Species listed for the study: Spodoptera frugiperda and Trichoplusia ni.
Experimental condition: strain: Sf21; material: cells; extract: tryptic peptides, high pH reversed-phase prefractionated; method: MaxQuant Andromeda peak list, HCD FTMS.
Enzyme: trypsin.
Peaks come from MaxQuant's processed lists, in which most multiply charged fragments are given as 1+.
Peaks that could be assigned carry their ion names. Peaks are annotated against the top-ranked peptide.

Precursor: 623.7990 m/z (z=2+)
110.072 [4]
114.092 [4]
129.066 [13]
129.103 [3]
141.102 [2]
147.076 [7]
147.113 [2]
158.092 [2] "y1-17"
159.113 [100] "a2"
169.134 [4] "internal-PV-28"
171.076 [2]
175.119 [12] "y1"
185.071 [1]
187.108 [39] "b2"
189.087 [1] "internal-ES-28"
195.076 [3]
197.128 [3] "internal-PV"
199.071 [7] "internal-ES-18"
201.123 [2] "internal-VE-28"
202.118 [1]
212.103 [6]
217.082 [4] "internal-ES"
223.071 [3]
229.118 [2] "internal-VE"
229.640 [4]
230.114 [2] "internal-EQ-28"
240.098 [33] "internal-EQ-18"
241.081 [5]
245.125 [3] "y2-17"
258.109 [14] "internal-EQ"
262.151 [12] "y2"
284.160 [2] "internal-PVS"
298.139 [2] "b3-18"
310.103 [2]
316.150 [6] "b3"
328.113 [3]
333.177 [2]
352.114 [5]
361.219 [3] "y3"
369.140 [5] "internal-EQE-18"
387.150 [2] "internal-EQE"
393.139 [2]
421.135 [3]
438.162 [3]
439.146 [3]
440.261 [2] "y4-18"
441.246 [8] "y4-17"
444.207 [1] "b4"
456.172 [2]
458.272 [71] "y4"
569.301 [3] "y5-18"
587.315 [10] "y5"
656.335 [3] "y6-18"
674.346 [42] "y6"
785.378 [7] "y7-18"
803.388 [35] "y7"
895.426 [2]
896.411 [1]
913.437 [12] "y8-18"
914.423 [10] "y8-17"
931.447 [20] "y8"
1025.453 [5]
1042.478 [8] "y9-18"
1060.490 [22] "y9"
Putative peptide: SVEQESEPVSR
Est. probability: 99%
Modified residues: none | Theoretical neutral mass: 1245.5837 Da | Error: -0.2 ppm | Bonds covered: 9 of 10 | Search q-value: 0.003 | Organism: Spodoptera frugiperda | Peptide ends: one end was not made by the enzyme | Residues the ladder does not order: S1-V2